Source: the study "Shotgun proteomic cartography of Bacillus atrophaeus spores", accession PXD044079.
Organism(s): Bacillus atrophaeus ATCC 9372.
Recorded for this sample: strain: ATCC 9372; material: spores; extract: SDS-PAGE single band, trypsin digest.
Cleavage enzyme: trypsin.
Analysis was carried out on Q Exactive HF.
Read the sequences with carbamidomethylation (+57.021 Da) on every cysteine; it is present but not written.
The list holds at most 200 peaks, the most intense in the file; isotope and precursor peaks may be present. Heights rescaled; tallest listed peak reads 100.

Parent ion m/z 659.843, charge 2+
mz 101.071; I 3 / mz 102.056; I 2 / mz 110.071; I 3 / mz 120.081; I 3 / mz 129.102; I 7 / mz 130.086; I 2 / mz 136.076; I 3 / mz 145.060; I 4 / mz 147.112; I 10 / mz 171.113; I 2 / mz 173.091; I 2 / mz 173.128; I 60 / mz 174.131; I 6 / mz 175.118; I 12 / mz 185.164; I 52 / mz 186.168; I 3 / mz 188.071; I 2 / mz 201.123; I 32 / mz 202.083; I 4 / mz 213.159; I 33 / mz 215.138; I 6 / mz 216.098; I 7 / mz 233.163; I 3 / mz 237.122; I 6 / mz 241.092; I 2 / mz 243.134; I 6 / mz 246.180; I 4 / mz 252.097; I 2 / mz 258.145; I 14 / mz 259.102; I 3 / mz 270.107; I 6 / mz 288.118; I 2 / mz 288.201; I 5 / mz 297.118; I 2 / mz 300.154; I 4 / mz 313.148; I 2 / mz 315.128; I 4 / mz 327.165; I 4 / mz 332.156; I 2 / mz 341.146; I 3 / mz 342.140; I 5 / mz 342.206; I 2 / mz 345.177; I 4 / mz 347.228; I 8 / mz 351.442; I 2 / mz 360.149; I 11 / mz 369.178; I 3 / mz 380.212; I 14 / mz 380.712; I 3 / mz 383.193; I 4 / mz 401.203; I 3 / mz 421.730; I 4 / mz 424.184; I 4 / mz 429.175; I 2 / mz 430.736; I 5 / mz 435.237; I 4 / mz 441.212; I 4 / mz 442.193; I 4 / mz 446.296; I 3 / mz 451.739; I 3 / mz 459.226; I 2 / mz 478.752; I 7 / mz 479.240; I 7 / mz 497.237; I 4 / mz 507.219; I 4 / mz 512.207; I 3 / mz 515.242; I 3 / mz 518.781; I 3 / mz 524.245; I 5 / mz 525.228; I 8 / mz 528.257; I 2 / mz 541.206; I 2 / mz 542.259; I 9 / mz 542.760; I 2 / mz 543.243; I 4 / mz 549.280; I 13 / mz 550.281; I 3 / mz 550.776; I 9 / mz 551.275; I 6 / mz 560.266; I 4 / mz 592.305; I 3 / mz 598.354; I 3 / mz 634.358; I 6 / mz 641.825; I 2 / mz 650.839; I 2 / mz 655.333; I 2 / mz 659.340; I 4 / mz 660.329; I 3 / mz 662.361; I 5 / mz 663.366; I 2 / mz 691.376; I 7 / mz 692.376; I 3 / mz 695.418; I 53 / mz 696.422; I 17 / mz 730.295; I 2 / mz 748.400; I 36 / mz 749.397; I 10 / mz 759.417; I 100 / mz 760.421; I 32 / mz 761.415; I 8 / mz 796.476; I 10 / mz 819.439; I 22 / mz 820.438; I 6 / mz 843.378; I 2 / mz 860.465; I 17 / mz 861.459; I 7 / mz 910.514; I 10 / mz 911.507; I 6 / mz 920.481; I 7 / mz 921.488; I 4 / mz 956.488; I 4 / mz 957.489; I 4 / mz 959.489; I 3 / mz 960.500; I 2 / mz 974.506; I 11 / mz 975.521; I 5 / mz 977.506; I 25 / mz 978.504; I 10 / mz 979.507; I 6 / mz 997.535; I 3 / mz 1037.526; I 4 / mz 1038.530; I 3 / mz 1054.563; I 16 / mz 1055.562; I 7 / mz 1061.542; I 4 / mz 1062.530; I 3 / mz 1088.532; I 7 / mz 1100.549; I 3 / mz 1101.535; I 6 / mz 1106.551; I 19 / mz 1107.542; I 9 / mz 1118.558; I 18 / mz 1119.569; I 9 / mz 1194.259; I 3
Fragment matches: y1 +R 175.118, y2 +I 288.201, y3 +M[Oxidation] 435.237, y4 +N 549.280, y5 +I 662.361, y6 +P 759.417, y6 2+ 380.212, y7 +T 860.465, y7 2+ 430.736, y8 +N 974.506, y9 +S 1061.542, y10 +G 1118.558, b2 +SL 201.123, b3 +G 258.145, b4 +S 345.177, b6 +NT 560.266, y6-CH4SO 695.418, y7-H2O 2+ 421.730, y8-CH4SO 910.514, y8-H2O 956.488, y8-H2O 2+ 478.752, y8-NH3 2+ 479.240, y9-CH4SO 997.535, y10-CH4SO 1054.563, y10-H2O 1100.549, y10-NH3 1101.535, y10-H2O 2+ 550.776, b4-H2O 327.165, b5-H2O 441.212, b5-NH3 442.193, b6-H2O 542.259, b6-NH3 543.243, a2 173.128, prec-H2O 2+ 650.839, int. GS 145.060, int. LG 171.113, int. SN 202.083, int. NT 216.098, int. GSN-H2O 241.092, int. GSN 259.102, int. NTP 313.148, int. GSNT 360.149, a2 iso1 174.131, y6 2+ iso1 380.712, y4 iso1 550.281, y10-H2O 2+ iso1 551.275, y5 iso1 663.366, y6-CH4SO iso1 696.422, y6 iso1 760.421, y8-H2O iso1 957.489, y10-CH4SO iso1 1055.562, y10 iso1 1119.569
Candidate sequences: {"SLGSNTPINM[Oxidation]IR": 0.99}
PTMs: oxidation on M10 | Calculated mass: 1317.6711 Da | Share of listed intensity explained: 54% | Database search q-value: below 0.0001 | Protein: Small ribosomal subunit protein uS5 (rpsE, A0ABM5M3T8) | Residues: 127-138 | Measured neutral mass: 1317.671 Da | Stretches of unproven order: S1-L2